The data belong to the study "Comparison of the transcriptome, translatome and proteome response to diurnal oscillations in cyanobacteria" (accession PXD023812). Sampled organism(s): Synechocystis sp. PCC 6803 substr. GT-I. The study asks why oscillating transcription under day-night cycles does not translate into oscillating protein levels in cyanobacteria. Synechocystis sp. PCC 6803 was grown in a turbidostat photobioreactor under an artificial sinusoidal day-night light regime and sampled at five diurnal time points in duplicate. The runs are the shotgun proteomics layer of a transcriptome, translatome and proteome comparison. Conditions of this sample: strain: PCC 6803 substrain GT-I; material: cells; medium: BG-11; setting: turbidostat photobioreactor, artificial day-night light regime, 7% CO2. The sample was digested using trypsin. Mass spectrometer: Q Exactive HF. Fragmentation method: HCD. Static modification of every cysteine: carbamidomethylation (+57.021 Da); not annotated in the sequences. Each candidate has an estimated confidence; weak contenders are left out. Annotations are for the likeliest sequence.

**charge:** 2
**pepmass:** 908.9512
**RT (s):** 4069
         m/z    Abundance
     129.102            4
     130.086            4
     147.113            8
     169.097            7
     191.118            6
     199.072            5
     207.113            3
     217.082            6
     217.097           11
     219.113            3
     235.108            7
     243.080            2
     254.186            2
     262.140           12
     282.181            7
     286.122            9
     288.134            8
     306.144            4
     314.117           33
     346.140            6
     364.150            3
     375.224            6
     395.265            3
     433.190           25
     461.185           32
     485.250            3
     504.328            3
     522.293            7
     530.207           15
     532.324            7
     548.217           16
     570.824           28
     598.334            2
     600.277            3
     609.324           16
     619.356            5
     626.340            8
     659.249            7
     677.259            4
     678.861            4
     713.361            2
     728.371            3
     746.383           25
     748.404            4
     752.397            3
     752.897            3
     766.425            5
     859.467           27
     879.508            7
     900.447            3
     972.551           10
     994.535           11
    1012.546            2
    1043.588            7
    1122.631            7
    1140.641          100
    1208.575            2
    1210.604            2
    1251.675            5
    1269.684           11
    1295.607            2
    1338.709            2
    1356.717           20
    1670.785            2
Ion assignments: 147.11 = y(1) | 262.14 = y(2) | 375.22 = y(3) | 522.29 = y(4) | 609.32 = y(5) | 746.38 = y(6) | 859.47 = y(7) | 972.55 = y(8) | 1043.59 = y(9) | 1140.64 = y(10) | 570.82 = y(10)^2+ | 1269.68 = y(11) | 1356.72 = y(12) | 678.86 = y(12)^2+ | 752.40 = y(13)^2+ | 243.08 = b(2) | 314.12 = b(3) | 461.19 = b(4) | 548.22 = b(5) | 677.26 = b(6) | 1208.58 = b(11) | 1295.61 = b(12) | 1670.79 = b(15) | 129.10 = y(1)-H2O | 130.09 = y(1)-NH3 | 728.37 = y(6)-H2O | 1122.63 = y(10)-H2O | 1251.68 = y(11)-H2O | 626.34 = y(11)-H2O^2+ | 1338.71 = y(12)-H2O | 530.21 = b(5)-H2O | 659.25 = b(6)-H2O | 286.12 = a(3) | 433.19 = a(4) | 169.10 = int. PA | 191.12 = int. AF-CO | 199.07 = int. SE-H2O | 207.11 = int. FS-CO | 217.08 = int. SE | 217.10 = int. FS-H2O | 219.11 = int. AF | 235.11 = int. FS | 282.18 = int. PAI | 288.13 = int. AFS-H2O | 306.14 = int. AFS | 346.14 = int. FSE-H2O | 364.15 = int. FSE | 395.27 = int. PAIL | 485.25 = int. LHSF | 532.32 = int. PAILH | 619.36 = int. PAILHS | 752.90 = y(13)^2+ iso1
Leading candidate: [-17.0265]-QMAFSEPAILHSFLDK [firm]
PTMs: cyclisation to pyroglutamate on the N-terminus | Formula: C84H125N19O24S | Precursor error: +0.7 ppm | Explained intensity: 92% | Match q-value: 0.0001 | Taxon: Synechocystis sp. | Neutral mass: 1815.888 Da | Order not shown by the fragments: Q1-M2